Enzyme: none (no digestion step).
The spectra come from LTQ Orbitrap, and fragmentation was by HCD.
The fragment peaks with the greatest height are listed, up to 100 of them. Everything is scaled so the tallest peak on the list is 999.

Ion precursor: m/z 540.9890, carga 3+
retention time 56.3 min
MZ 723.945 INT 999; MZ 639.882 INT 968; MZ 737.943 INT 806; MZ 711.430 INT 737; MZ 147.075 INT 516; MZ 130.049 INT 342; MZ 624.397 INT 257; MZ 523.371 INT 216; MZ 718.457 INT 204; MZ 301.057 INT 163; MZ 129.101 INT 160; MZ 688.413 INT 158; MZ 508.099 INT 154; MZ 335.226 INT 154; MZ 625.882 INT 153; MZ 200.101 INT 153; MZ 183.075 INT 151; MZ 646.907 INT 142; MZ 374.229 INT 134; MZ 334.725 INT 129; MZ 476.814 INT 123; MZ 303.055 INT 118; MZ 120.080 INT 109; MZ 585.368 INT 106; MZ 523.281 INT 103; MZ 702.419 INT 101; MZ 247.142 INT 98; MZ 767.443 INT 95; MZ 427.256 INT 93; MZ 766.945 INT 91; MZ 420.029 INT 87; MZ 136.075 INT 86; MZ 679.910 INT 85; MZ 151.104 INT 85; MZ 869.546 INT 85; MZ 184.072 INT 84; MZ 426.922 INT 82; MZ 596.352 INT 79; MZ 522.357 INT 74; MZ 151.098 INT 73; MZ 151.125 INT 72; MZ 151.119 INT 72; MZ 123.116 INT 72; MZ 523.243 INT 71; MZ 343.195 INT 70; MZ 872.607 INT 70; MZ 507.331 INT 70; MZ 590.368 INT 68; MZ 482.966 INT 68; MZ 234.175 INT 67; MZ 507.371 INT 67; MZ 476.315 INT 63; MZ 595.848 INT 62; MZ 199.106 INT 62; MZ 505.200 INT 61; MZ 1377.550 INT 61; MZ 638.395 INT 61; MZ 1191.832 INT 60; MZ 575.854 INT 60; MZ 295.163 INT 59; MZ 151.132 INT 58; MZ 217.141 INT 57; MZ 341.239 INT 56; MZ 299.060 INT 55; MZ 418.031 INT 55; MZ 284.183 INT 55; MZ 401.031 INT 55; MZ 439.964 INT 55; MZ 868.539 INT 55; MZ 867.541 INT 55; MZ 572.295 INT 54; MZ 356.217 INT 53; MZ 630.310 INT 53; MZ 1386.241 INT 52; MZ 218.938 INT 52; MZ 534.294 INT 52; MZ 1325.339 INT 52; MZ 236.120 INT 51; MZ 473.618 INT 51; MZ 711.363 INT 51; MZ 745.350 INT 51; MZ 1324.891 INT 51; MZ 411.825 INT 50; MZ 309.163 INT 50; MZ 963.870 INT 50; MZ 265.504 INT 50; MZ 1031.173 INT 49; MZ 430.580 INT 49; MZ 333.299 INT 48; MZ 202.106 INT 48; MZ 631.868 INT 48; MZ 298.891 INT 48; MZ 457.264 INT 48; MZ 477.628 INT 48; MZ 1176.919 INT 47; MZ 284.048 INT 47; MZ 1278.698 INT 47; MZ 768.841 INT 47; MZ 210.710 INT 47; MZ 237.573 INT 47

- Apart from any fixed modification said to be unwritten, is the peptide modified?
  No reportable modification.

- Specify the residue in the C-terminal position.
  Q (glutamine).

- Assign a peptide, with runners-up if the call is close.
  AQELLRVLRAQPVQ [99%]

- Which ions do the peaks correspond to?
  - 639.882: b11²⁺
- 737.943: b13²⁺
- 147.075: y1
- 130.049: y1-NH3
- 688.413: b12²⁺
- 200.101: b2
- 183.075: b2-NH3
- 646.907: y11²⁺
- 702.419: y12-H2O²⁺
- 767.443: y13-NH3²⁺ iso1
- 766.945: y13-NH3²⁺
- 343.195: y3
- 590.368: y10²⁺
- 638.395: y11-NH3²⁺
- 575.854: b10²⁺
- 356.217: b6²⁺

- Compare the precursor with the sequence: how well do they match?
  m/z (calc) = 540.9897; error = -1.2 ppm.

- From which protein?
  Gelsolin (GSN, P06396), residues 618 to 631.